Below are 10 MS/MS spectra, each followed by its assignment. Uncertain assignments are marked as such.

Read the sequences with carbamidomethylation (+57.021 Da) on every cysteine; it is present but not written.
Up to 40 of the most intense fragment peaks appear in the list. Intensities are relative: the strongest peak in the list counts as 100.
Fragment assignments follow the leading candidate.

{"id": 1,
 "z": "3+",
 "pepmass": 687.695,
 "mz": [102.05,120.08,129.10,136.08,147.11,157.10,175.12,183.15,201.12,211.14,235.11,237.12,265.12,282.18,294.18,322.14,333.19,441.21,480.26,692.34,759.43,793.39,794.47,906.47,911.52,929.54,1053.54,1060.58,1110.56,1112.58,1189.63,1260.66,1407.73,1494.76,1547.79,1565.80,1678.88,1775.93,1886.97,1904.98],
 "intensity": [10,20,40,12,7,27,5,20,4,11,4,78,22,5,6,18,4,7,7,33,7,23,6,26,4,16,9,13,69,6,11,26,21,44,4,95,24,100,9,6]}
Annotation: 175.12 -> y1+, 759.43 -> y6+, 929.54 -> y8+, 1060.58 -> y9+, 1189.63 -> y10+, 1260.66 -> y11+, 1407.73 -> y12+, 1494.76 -> y13+, 1565.80 -> y14+, 1678.88 -> y15+, 1775.93 -> y16+, 1904.98 -> y17+, 157.10 -> b2+, 1886.97 -> b18+, 911.52 -> y8-H2O+, 1547.79 -> y14-H2O+, 129.10 -> a2+, 183.15 -> int(PI-CO), 211.14 -> int(PI), 235.11 -> int(SF), 282.18 -> int(PIA), 102.05 -> immonium E, 120.08 -> immonium F
Best match: GVEPIASFAEMGIKDDLLR, secure, 99%
Molecular formula: C91H149N23O29S
Monoisotopic mass: 2060.0612 Da
Intensity explained: 61%
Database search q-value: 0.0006

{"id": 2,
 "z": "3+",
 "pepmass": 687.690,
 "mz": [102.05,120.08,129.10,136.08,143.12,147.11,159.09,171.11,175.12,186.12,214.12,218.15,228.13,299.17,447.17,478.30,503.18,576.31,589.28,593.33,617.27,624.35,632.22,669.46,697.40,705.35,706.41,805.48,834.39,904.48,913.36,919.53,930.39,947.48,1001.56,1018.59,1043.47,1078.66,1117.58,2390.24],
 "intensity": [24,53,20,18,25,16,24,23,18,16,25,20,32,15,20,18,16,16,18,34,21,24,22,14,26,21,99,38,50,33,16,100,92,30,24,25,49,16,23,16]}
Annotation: 147.11 -> y1+, 218.15 -> y2+, 478.30 -> y4+, 593.33 -> y5+, 706.41 -> y6+, 805.48 -> y7+, 919.53 -> y8+, 1018.59 -> y9+, 228.13 -> b2+, 299.17 -> b3+, 930.39 -> b8+, 1043.47 -> b9+, 129.10 -> y1-H2O+, 1001.56 -> y9-NH3+, 913.36 -> b8-NH3+, 186.12 -> int(VN-CO), 214.12 -> int(VN), 503.18 -> int(PM(ox)EE), 632.22 -> int(PM(ox)EEE), 102.05 -> immonium E, 120.08 -> immonium F
Best match: INAPM(ox)EEEIVNVLDFIAK, secure, 99%
Molecular formula: C92H149N21O30S
Monoisotopic mass: 2060.0500 Da
Intensity explained: 63%
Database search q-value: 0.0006

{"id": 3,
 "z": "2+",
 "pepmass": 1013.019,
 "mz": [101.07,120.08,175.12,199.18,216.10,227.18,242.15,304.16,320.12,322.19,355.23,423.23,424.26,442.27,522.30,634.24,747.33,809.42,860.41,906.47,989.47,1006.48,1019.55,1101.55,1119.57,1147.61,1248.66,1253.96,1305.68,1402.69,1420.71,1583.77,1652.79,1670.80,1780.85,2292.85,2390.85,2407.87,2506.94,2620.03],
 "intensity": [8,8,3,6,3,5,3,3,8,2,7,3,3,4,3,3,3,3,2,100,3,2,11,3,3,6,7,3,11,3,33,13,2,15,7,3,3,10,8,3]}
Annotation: 175.12 -> y1+, 322.19 -> y2+, 423.23 -> y3+, 522.30 -> y4+, 809.42 -> y7+, 906.47 -> y8+, 1019.55 -> y9+, 1147.61 -> y10+, 1248.66 -> y11+, 1305.68 -> y12+, 227.18 -> b2+, 355.23 -> b3+, 442.27 -> b4+, 1402.69 -> y13-NH3+, 1652.79 -> y15-NH3+, 1780.85 -> y16-NH3+, 424.26 -> b4-H2O+, 860.41 -> b8-NH3+, 1101.55 -> b10-NH3+, 199.18 -> a2+, 216.10 -> int(QS), 242.15 -> int(LQ), 101.07 -> immonium Q, 120.08 -> immonium F
Best match: ILQSYNGTQIPGTEVTFR with an M+1 precursor, probable, 90%
Molecular formula: C90H142N24O29
Monoisotopic mass: 2023.0375 Da
Intensity explained: 65%

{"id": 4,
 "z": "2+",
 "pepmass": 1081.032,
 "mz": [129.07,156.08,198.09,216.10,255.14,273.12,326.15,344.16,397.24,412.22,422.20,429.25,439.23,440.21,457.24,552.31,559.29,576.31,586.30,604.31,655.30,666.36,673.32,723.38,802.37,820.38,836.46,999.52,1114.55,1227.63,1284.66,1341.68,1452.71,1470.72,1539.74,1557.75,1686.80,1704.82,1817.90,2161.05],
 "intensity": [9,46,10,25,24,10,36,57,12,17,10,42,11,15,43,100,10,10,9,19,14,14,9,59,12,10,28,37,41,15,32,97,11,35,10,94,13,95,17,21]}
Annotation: 1704.82 -> y13+, 1817.90 -> y14+, 216.10 -> b2+, 344.16 -> b3+, 457.24 -> b4+, 198.09 -> b2-H2O+, 326.15 -> b3-H2O+, 439.23 -> b4-H2O+, 440.21 -> b4-NH3+, 655.30 -> b6-CH4SO+, 429.25 -> a4+
Best match: QSQIDM(ox)LTIEYELFRMK, outside chance, 35%; alternatively QSQIDMLTIEYELFRM(ox)K, outside chance, 25%
The peaks do not settle the modification site.

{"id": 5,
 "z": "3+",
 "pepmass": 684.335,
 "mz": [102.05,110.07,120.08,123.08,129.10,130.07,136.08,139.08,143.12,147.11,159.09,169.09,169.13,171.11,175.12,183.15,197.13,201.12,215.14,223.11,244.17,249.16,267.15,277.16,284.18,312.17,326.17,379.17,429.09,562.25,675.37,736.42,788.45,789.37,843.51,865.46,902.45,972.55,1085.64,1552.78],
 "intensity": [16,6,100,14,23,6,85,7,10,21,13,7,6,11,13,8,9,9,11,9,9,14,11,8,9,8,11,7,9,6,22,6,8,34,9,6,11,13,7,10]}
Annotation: 147.11 -> y1+, 562.25 -> y5+, 902.45 -> y9+, 789.37 -> b6+, 129.10 -> y1-H2O+, 267.15 -> a2+, 143.12 -> int(LG-CO), 171.11 -> int(LG), 102.05 -> immonium E, 120.08 -> immonium F, 136.08 -> immonium Y
Best match: FFPYYAFNVLGGLDNEGK, uncertain, 60%

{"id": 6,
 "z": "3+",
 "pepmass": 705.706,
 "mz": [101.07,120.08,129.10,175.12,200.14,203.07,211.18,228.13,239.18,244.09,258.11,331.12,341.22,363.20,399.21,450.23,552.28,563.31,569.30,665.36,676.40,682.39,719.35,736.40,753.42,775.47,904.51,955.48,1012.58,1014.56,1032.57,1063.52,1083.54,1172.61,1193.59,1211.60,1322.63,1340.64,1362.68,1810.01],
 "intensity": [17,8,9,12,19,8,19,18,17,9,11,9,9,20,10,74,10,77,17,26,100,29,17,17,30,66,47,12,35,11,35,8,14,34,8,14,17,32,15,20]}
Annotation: 175.12 -> y1+, 363.20 -> y3+, 450.23 -> y4+, 563.31 -> y5+, 676.40 -> y6+, 775.47 -> y7+, 904.51 -> y8+, 1032.57 -> y9+, 1362.68 -> y12+, 228.13 -> b2+, 341.22 -> b3+, 569.30 -> b6+, 682.39 -> b7+, 753.42 -> b8+, 955.48 -> b10+, 1083.54 -> b11+, 1211.60 -> b12+, 1340.64 -> b13+, 1014.56 -> y9-H2O+, 552.28 -> b6-NH3+, 665.36 -> b7-NH3+, 736.40 -> b8-NH3+, 1193.59 -> b12-H2O+, 1322.63 -> b13-H2O+, 101.07 -> a1+, 200.14 -> a2+, 203.07 -> int(SD), 244.09 -> int(DQ), 258.11 -> int(QE), 331.12 -> int(SDQ)
Best match: QVLGGNLASDQQEVLLSSTR, secure, 99%
Molecular formula: C88H151N27O33
Monoisotopic mass: 2114.0968 Da
Intensity explained: 82%
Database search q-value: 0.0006

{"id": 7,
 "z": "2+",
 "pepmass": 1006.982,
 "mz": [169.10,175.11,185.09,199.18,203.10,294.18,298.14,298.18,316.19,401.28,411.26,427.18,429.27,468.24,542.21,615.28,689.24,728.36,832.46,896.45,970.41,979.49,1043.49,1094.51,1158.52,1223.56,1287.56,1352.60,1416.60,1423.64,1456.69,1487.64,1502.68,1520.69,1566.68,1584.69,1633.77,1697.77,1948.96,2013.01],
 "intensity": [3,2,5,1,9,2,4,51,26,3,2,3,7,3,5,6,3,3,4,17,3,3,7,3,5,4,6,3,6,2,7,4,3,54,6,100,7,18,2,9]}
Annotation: 294.18 -> y2+, 468.24 -> y4+, 615.28 -> y5+, 728.36 -> y6+, 896.45 -> y8+, 1043.49 -> y9+, 1158.52 -> y10+, 1287.56 -> y11+, 1416.60 -> y12+, 1487.64 -> y13+, 1584.69 -> y14+, 1697.77 -> y15+, 203.10 -> b2+, 316.19 -> b3+, 429.27 -> b4+, 832.46 -> y8-CH4SO+, 979.49 -> y9-CH4SO+, 1094.51 -> y10-CH4SO+, 1223.56 -> y11-CH4SO+, 1352.60 -> y12-CH4SO+, 1423.64 -> y13-CH4SO+, 1520.69 -> y14-CH4SO+, 1566.68 -> y14-H2O+, 1633.77 -> y15-CH4SO+, 185.09 -> b2-H2O+, 298.18 -> b3-H2O+, 411.26 -> b4-H2O+, 175.11 -> a2+, 401.28 -> a4+, 169.10 -> int(PA), 298.14 -> int(PAE), 427.18 -> int(PAEE), 542.21 -> int(PAEED), 689.24 -> int(PAEEDM(ox))
Best match: TTILPAEEDM(ox)PAIM(ox)SSFK, secure, 99%
Molecular formula: C87H141N19O31S2
Monoisotopic mass: 2011.9482 Da
Intensity explained: 94%
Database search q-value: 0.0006

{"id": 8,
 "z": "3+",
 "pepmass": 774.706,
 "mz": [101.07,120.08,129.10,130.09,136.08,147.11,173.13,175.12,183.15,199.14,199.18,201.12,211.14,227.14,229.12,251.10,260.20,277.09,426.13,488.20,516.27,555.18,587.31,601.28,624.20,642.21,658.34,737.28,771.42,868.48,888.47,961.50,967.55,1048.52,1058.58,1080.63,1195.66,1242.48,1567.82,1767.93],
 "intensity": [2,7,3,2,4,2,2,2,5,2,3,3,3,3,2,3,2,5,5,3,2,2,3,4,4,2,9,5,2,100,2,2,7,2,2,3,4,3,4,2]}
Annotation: 175.12 -> y1+, 516.27 -> y4+, 587.31 -> y5+, 658.34 -> y6+, 771.42 -> y7+, 868.48 -> y8+, 967.55 -> y9+, 1080.63 -> y10+, 1195.66 -> y11+, 1567.82 -> y15+, 1767.93 -> y17+, 426.13 -> b3+, 555.18 -> b4+, 642.21 -> b5+, 1242.48 -> b11+, 624.20 -> b5-H2O+, 737.28 -> b6-H2O+, 251.10 -> a2+, 173.13 -> int(SI-CO), 183.15 -> int(PI-CO), 201.12 -> int(SI), 211.14 -> int(PI), 229.12 -> int(LD), 277.09 -> int(M(ox)E), 120.08 -> immonium F, 136.08 -> immonium Y
Best match: DYM(ox)ESIGDSLDLVPIAAFHGR, secure, 99%
Molecular formula: C102H156N26O34S
Monoisotopic mass: 2321.0998 Da
Intensity explained: 85%
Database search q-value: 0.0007

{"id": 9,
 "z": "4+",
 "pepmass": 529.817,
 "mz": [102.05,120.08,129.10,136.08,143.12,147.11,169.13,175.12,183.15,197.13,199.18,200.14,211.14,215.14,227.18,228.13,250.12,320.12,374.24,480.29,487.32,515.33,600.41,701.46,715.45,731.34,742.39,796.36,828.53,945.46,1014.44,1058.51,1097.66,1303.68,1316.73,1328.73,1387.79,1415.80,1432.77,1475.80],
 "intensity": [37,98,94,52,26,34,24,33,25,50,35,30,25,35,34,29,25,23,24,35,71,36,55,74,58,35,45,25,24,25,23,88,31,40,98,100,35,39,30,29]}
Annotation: 147.11 -> y1+, 374.24 -> y3+, 487.32 -> y4+, 600.41 -> y5+, 701.46 -> y6+, 1097.66 -> y10+, 1316.73 -> b13+, 1415.80 -> b14+, 129.10 -> y1-H2O+, 102.05 -> immonium E
Best match: KPPVGQGLNKPAEVTLLNIK, probable, 90%
Molecular formula: C96H166N26O27
Monoisotopic mass: 2115.2416 Da
Intensity explained: 32%
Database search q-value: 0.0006

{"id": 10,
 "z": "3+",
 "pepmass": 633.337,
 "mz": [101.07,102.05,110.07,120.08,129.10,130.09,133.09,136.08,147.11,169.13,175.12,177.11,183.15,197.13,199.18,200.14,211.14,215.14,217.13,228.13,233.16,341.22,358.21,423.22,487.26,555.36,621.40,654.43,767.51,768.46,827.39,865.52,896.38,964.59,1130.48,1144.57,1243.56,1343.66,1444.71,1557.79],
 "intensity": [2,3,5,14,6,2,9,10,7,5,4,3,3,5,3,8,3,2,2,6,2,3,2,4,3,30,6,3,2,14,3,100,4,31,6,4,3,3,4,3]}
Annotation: 175.12 -> y1+, 827.39 -> y7+, 1144.57 -> y10+, 1343.66 -> y13+, 1444.71 -> y14+, 1557.79 -> y15+, 228.13 -> b2+, 341.22 -> b3+, 200.14 -> a2+, 110.07 -> immonium H, 120.08 -> immonium F
Best match: NILITGAAGFIACHVANR, probable, 90%
Molecular formula: C83H136N26O23S
Monoisotopic mass: 1896.9992 Da
Intensity explained: 17%
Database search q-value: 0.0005

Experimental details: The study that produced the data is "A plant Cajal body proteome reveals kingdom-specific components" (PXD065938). The material is from Nicotiana benthamiana. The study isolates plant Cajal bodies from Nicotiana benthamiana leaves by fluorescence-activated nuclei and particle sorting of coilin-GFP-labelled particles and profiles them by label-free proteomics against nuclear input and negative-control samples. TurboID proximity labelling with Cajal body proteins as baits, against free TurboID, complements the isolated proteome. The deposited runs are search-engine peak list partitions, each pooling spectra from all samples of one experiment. Enzyme: trypsin. The peak lists were processed by MaxQuant, which moves fragments of known charge to their 1+ m/z.